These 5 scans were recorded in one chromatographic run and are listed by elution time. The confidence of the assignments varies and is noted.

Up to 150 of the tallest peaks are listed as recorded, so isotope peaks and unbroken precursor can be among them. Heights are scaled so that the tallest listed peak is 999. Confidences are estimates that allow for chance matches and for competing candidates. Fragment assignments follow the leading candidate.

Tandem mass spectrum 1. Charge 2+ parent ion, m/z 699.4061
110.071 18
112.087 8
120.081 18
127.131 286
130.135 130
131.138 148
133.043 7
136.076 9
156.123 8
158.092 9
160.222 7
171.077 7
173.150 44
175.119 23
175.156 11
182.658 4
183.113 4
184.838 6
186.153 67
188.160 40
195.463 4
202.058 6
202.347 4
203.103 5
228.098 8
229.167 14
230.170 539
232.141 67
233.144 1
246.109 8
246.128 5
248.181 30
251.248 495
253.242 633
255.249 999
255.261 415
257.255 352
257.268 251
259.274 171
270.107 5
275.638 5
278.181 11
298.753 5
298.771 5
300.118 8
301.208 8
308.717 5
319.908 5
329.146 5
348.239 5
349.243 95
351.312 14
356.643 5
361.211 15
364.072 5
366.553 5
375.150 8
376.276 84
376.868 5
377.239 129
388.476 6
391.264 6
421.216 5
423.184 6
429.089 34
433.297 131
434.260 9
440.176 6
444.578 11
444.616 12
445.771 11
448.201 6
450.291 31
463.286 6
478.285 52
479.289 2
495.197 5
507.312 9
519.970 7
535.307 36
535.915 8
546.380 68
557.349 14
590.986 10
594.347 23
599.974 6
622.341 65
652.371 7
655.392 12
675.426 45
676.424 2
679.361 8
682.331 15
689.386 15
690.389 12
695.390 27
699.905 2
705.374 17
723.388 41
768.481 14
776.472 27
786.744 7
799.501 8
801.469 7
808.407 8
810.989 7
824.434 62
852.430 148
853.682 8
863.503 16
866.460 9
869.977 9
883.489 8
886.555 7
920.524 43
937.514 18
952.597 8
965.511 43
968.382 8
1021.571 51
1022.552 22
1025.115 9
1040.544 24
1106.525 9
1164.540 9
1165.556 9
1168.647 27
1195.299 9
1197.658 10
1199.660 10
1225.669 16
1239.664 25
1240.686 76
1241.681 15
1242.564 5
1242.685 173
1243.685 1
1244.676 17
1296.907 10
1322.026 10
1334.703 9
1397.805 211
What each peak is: 376.276 = y1 | 433.297 = y2 | 546.380 = y3 | 675.426 = y4 | 776.472 = y5 | 622.341 = b3 | 723.388 = b4 | 852.430 = b5 | 965.511 = b6 | 705.374 = b4-H2O | 594.347 = a3 | 695.390 = a4 | 824.434 = a5 | 937.514 = a6 | 1397.805 = p | 136.076 = imm. Y | 230.170 = tag ion | 127.131 = reporter ion | 130.135 = reporter ion | 131.138 = reporter ion | 676.424 = y4 isotope
Shortlist:
1. [TMT6plex]-QYTTELGK[TMT6plex], 70%
2. [TMT6plex]-QYTETLGK[TMT6plex], 5%
These differ by one swap of neighbours.

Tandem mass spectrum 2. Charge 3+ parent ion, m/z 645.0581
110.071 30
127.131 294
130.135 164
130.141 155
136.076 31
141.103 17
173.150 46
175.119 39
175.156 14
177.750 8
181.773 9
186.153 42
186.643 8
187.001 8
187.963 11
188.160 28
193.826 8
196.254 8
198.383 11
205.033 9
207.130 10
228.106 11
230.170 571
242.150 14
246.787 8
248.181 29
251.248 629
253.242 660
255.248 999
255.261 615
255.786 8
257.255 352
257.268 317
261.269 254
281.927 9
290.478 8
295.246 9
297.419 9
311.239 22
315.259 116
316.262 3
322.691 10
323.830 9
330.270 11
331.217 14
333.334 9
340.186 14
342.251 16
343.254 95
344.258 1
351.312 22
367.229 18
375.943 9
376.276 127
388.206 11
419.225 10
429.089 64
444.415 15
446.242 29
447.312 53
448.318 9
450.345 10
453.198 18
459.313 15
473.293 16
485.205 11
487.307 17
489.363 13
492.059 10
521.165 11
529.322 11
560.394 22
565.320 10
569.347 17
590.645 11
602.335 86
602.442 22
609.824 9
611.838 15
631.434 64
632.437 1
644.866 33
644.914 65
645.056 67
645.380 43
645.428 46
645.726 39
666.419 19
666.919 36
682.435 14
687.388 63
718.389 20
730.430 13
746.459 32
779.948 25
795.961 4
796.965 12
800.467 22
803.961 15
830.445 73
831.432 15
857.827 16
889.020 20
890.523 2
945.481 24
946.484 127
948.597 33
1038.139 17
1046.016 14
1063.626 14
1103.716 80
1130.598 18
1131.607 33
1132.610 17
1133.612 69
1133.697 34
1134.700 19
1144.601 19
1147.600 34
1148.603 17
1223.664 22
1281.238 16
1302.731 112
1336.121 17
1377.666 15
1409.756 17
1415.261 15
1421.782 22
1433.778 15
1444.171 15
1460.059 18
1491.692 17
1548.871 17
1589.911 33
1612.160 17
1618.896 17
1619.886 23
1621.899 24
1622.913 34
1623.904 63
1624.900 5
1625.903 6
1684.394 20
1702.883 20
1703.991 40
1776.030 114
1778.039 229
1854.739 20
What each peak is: 376.276 = y1 | 447.312 = y2 | 560.394 = y3 | 631.434 = y4 | 746.459 = y5 | 1103.716 = y6 | 666.419 = y8^2 | 795.961 = y11^2 | 343.254 = b1 | 487.307 = b3 | 602.335 = b4 | 830.445 = b6 | 1302.731 = b8 | 687.388 = b9^2 | 315.259 = a1 | 459.313 = a3 | 645.056 = p^3 | 230.170 = tag ion | 127.131 = reporter ion | 130.135 = reporter ion | 130.141 = reporter ion | 316.262 = a1 isotope | 344.258 = b1 isotope | 448.318 = y2 isotope | 632.437 = y4 isotope
Shortlist:
1. [TMT6plex]-LGSDLDK[TMT6plex]DALAK[TMT6plex], 90%
PTMs: a TMT 6/10/11-plex tag on the N-terminus, a TMT 6/10/11-plex tag on K7 and a TMT 6/10/11-plex tag on K12 | Explained intensity: 26% | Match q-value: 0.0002

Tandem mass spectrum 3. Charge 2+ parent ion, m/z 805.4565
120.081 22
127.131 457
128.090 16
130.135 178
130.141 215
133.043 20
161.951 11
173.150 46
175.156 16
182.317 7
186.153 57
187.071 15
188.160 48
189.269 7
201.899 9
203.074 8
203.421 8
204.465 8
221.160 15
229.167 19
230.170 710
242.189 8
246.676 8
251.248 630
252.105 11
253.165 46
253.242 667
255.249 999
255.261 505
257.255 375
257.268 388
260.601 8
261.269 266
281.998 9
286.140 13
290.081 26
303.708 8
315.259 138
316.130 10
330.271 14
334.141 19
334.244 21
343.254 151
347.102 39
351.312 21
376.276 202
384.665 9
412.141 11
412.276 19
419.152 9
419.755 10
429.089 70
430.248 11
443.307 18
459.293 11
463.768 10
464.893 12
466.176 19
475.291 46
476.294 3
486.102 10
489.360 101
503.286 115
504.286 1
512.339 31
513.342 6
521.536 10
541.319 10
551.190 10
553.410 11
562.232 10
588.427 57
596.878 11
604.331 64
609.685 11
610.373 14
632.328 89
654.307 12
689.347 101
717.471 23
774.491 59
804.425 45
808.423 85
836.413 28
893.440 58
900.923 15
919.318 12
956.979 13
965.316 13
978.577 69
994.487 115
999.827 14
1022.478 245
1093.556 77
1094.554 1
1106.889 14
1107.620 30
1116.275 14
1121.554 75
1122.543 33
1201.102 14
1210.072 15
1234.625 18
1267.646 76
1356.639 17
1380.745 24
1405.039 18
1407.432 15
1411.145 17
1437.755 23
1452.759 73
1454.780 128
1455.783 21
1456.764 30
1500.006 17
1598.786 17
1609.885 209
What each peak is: 376.276 = y1 | 489.360 = y2 | 588.427 = y3 | 717.471 = y4 | 774.491 = y5 | 978.577 = y7 | 1107.620 = y8 | 1267.646 = y9 | 343.254 = b1 | 503.286 = b2 | 632.328 = b3 | 689.347 = b4 | 836.413 = b5 | 893.440 = b6 | 1022.478 = b7 | 1121.554 = b8 | 1234.625 = b9 | 315.259 = a1 | 475.291 = a2 | 604.331 = a3 | 808.423 = a5 | 994.487 = a7 | 1093.556 = a8 | 286.140 = int GEV | 316.130 = int EGF-H2O | 334.141 = int EGF | 347.102 = int C[Carbamidomethyl]EG | 120.081 = imm. F | 133.043 = imm. C(cam) | 230.170 = tag ion | 127.131 = reporter ion | 130.135 = reporter ion | 130.141 = reporter ion | 476.294 = a2 isotope | 504.286 = b2 isotope | 1094.554 = a8 isotope
Shortlist:
1. [TMT6plex]-LC[Carbamidomethyl]EGFGEVLK[TMT6plex], 99%
PTMs: a TMT 6/10/11-plex tag on the N-terminus, carbamidomethylation on C2 and a TMT 6/10/11-plex tag on K10 | Explained intensity: 40% | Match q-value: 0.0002

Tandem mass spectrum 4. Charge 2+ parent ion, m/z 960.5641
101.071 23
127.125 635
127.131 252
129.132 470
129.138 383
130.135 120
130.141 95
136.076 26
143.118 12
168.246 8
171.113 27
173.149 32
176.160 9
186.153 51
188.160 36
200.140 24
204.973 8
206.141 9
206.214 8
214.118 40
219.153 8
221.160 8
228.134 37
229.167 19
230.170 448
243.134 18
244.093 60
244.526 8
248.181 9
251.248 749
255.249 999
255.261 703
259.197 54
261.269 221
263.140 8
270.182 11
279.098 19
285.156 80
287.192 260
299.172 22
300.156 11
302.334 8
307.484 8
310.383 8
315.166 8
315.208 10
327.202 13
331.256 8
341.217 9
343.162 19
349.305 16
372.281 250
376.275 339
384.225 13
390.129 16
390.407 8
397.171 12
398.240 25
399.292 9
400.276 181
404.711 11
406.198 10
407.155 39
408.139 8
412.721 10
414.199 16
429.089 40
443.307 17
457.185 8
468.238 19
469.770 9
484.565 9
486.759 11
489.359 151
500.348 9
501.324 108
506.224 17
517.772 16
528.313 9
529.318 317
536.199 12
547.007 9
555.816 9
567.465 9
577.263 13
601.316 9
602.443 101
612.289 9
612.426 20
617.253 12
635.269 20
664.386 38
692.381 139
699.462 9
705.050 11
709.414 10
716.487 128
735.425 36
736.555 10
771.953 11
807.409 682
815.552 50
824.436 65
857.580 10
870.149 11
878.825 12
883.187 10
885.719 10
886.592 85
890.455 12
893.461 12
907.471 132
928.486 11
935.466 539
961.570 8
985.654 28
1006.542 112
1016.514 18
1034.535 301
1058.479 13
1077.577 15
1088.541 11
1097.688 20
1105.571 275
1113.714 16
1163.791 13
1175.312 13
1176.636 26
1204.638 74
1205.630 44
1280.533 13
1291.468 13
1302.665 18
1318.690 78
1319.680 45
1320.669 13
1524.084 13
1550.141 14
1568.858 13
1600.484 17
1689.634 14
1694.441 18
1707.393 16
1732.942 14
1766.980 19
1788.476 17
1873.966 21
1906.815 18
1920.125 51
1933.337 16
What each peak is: 376.275 = y1 | 489.359 = y2 | 602.443 = y3 | 716.487 = y4 | 815.552 = y5 | 886.592 = y6 | 985.654 = y7 | 1113.714 = y8 | 287.192 = b1 | 400.276 = b2 | 529.318 = b3 | 692.381 = b4 | 807.409 = b5 | 935.466 = b6 | 1034.535 = b7 | 1105.571 = b8 | 1204.638 = b9 | 1318.690 = b10 | 699.462 = y4-NH3 | 1088.541 = b8-NH3 | 259.197 = a1 | 372.281 = a2 | 501.324 = a3 | 664.386 = a4 | 907.471 = a6 | 1006.542 = a7 | 1077.577 = a8 | 1920.125 = p | 143.118 = int VA-CO | 171.113 = int VA | 200.140 = int QV-CO | 214.118 = int VN | 228.134 = int QV | 243.134 = int IE | 244.093 = int DQ | 270.182 = int VAV | 279.098 = int YD | 285.156 = int AVN | 299.172 = int QVA | 327.202 = int VNL | 341.217 = int NLI | 343.162 = int DQV | 384.225 = int VAVN | 390.129 = int EYD-H2O | 398.240 = int QVAV | 406.198 = int IEY | 407.155 = int YDQ | 408.139 = int EYD | 414.199 = int DQVA | 506.224 = int YDQV | 536.199 = int EYDQ | 101.071 = imm. Q | 136.076 = imm. Y | 230.170 = tag ion | 127.125 = reporter ion | 127.131 = reporter ion | 129.132 = reporter ion | 129.138 = reporter ion | 130.135 = reporter ion | 130.141 = reporter ion
Shortlist:
1. [TMT6plex]-GIEYDQVAVNLIK[TMT6plex], 99%
PTMs: a TMT 6/10/11-plex tag on the N-terminus and a TMT 6/10/11-plex tag on K13 | Explained intensity: 65% | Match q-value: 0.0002

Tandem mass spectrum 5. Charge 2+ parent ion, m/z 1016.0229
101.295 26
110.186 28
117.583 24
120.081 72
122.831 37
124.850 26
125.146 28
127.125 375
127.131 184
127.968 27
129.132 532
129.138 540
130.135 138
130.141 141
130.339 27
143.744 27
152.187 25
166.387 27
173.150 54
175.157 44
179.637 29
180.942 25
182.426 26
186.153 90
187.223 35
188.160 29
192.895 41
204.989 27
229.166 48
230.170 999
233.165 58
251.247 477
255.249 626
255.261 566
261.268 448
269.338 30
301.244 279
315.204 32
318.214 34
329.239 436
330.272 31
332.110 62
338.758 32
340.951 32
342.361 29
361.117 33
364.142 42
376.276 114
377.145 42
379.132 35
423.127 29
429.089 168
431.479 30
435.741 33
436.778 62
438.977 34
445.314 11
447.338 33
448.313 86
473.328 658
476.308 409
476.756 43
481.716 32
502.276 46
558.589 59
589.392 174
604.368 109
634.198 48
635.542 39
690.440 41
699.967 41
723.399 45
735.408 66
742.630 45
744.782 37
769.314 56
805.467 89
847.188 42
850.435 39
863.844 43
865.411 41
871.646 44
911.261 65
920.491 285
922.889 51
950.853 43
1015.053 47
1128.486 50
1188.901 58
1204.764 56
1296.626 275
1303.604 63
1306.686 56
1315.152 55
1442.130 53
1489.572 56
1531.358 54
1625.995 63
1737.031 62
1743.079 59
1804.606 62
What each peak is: 376.276 = y1 | 473.328 = y2 | 604.368 = y3 | 735.408 = y4 | 850.435 = y5 | 329.239 = b1 | 476.308 = b2 | 589.392 = b3 | 690.440 = b4 | 805.467 = b5 | 920.491 = b6 | 1296.626 = b9 | 301.244 = a1 | 448.313 = a2 | 332.110 = int TDD | 361.117 = int NDM | 377.145 = int DFN | 120.081 = imm. F | 230.170 = tag ion | 127.125 = reporter ion | 127.131 = reporter ion | 129.132 = reporter ion | 129.138 = reporter ion | 130.135 = reporter ion | 130.141 = reporter ion
Shortlist:
1. [TMT6plex]-VFITDDFNDMMPK[TMT6plex], 99%
PTMs: a TMT 6/10/11-plex tag on the N-terminus and a TMT 6/10/11-plex tag on K13 | Explained intensity: 54% | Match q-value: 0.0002

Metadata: Organism of origin: Cyprinodon variegatus. The sample: run type: fraction series; material: liver; sex: male; TMT mix: 5 ethinyl estradiol 100 ng/L pools and 5 solvent control (DMSO) pools; time: 7 days exposure. Protein cleavage by trypsin. Instrument = LTQ Orbitrap Elite.